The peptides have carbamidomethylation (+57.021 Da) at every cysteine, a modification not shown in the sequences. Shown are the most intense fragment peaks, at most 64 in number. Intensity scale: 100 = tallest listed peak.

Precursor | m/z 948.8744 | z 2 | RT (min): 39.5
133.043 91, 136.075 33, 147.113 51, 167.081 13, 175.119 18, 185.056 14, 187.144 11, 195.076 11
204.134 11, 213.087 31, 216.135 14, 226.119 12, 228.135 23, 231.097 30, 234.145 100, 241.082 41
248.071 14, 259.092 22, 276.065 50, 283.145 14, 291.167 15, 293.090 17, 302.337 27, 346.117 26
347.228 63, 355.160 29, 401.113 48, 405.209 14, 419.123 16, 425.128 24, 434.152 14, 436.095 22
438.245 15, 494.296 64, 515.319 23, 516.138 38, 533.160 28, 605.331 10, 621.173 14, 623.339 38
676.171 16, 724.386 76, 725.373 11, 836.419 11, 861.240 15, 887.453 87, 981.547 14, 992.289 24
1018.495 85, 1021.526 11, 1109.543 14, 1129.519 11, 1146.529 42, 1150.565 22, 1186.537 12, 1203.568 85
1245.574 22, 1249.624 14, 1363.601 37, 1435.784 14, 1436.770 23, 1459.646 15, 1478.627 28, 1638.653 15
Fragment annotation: 147.11 = y1 | 234.15 = y2 | 347.23 = y3 | 494.30 = y4 | 623.34 = y5 | 724.39 = y6 | 887.45 = y7 | 1018.50 = y8 | 1203.57 = y10 | 1363.60 = y11 | 1478.63 = y12 | 1638.65 = y13 | 259.09 = b2 | 419.12 = b3 | 216.14 = y2-H2O | 605.33 = y5-H2O | 1129.52 = y9-NH3 | 1186.54 = y10-NH3 | 241.08 = b2-H2O | 401.11 = b3-H2O | 516.14 = b4-H2O | 676.17 = b5-H2O | 992.29 = b8-H2O | 231.10 = a2 | 248.07 = internal-CD-CO | 276.07 = internal-CD | 346.12 = internal-CGQ | 436.10 = internal-CDC | 133.04 = C(cam) immonium | 136.08 = Y immonium
Likeliest peptide: EECDCGQMYTEFLSK, almost certain, 99%
PTMs: only the fixed ones
Elemental formula: C78H117N19O30S3
Explained intensity: 67%
Bonds covered: 12 of 14
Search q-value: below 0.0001
Order not fixed by the main ion series: G6-Q7

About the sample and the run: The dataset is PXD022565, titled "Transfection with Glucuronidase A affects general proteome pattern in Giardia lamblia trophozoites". Taxonomy: Giardia duodenalis assemblage B. The sample: strain: WBC6; material: trophozoites; genotype: wild type (untransfected); medium: modified TYI-S-33. The peptides come from proteins digested with trypsin. Spectra were recorded on Q Exactive HF using HCD fragmentation.